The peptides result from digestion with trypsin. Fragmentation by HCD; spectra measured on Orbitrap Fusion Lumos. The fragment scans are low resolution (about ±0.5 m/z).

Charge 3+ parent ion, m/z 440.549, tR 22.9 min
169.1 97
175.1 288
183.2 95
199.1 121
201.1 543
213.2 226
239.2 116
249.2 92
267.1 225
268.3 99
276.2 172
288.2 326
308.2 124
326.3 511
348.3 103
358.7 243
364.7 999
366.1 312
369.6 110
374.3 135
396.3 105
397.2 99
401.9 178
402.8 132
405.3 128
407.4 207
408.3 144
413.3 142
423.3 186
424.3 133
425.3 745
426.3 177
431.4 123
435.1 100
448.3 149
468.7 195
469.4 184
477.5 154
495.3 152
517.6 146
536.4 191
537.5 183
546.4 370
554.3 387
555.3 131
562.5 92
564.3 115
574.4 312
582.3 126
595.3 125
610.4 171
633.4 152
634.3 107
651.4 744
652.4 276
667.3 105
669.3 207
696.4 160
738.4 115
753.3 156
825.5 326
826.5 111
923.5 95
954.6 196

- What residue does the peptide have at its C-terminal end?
  Arginine, symbol R.

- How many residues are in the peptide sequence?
  A total of 11 residues.

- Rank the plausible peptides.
  DIHESSPEHLR
P(correct): 99%
Runners-up: -

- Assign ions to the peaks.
  364.7 y9³⁺ | 425.3 y3 | 651.4 y5 | 201.1 a2 | 326.3 y5²⁺ | 554.3 y4 | 546.4 y9²⁺ | 288.2 y2 | 825.5 y7 | 366.1 b3 | 175.1 y1 | 652.4 y5 isotope | 213.2 y3²⁺ | 669.3 b6 | 954.6 y8 | 426.3 y3 isotope | 495.3 b4 | 448.3 b8²⁺ | 413.3 y7²⁺ | 555.3 y4 isotope | 582.3 b5 | 738.4 y6 | 564.3 b5-H2O or b10-H2O²⁺ | 826.5 y7 isotope

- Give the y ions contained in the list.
  y1, y2, y3, y4, y5, y6, y7, y8 and y9.

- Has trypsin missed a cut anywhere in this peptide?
  No missed cleavages.